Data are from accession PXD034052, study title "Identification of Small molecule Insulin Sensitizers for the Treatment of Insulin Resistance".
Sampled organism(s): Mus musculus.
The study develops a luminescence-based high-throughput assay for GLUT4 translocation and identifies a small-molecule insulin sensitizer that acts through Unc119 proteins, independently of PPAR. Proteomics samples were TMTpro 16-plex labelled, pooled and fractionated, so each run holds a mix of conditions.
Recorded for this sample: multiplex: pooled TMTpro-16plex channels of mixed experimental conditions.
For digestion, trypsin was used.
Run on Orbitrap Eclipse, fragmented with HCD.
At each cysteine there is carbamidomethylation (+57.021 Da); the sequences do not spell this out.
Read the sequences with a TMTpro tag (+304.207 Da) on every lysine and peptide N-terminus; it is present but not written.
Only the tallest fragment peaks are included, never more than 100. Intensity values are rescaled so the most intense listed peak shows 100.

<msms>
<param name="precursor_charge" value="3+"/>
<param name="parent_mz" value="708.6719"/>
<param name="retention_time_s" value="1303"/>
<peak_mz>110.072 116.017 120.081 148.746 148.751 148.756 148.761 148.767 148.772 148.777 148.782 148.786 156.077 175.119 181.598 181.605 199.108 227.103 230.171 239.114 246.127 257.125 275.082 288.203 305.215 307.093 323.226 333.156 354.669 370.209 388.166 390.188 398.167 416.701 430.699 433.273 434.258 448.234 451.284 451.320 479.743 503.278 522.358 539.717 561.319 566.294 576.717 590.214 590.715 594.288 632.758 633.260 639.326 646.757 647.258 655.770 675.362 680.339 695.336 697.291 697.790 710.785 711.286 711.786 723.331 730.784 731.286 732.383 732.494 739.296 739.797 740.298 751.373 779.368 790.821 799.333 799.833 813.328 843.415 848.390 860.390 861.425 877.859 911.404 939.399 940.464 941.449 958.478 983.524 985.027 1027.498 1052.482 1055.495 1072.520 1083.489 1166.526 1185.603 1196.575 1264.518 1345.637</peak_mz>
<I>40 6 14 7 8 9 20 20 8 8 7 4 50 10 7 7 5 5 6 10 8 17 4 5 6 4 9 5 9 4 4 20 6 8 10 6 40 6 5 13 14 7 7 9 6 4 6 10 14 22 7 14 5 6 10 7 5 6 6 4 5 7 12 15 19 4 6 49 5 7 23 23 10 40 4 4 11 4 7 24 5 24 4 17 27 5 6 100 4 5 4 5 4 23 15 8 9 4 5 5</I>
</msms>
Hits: {"ECNACLNPEGNLCIR": "99%"}
Molecular formula: C79[13C]7H143N25[15N]2O29S3 | Precursor error: +2.6 ppm | Observed mass: 2122.994 Da
Interpreted peaks:
175.119 y1+
288.203 y2+
305.215 tag ion
388.166 int. CLN
398.167 int. NPEG
434.258 b1+
448.234 y3+
479.743 y8++
561.319 y4+
566.294 a2+
594.288 b2+
675.362 y5+
680.339 a3+
732.383 y6+
751.373 a4+
779.368 b4+
843.415 y7-H2O+
861.425 y7+
911.404 a5+
939.399 b5+
940.464 y8-H2O+
941.449 y8-NH3+
958.478 y8+
1052.482 b6+
1055.495 y9-NH3+
1072.520 y9+
1166.526 b7+
1185.603 y10+
1345.637 y11+